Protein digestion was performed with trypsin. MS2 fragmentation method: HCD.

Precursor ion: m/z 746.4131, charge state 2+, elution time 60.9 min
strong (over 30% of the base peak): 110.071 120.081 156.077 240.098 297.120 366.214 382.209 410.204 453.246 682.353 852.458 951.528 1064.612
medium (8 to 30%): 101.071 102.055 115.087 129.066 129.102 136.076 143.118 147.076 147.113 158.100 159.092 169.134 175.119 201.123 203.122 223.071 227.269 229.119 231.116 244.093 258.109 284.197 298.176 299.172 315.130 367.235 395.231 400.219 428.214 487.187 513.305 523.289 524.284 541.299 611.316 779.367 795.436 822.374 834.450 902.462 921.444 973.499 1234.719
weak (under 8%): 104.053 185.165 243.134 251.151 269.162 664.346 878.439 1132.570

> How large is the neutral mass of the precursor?
From (m/z − 1.00728) × 2 we get 1490.812 Da.

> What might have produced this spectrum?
{"EQGLLVGLASASPLH": "99%"}

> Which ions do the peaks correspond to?
* 101.071 = imm. Q
* 102.055 = a1
* 110.071 = imm. H
* 156.077 = y1
* 240.098 = b2-18
* 251.151 = y2-18
* 258.109 = b2
* 269.162 = y2
* 284.197 = int. GLL
* 297.120 = b3-18
* 298.176 = int. SPL
* 299.172 = int. QGL
* 315.130 = b3
* 366.214 = y3
* 400.219 = a4
* 410.204 = b4-18
* 428.214 = b4
* 453.246 = y4
* 513.305 = a5
* 523.289 = b5-18
* 524.284 = y5
* 541.299 = b5
* 611.316 = y6
* 664.346 = y7-18
* 682.353 = y7
* 795.436 = y8
* 834.450 = y9-18
* 852.458 = y9
* 951.528 = y10
* 1064.612 = y11
* 1234.719 = y13

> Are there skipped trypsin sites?
It has none.

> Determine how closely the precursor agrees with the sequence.
Theory gives m/z 746.4119; the error is then +1.6 ppm.

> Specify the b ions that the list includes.
b2, b3, b4 and b5.

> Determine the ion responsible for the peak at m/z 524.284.
Peak at m/z 524.284, assigned y5: the last 5 residues (ASPLH), charge 1+.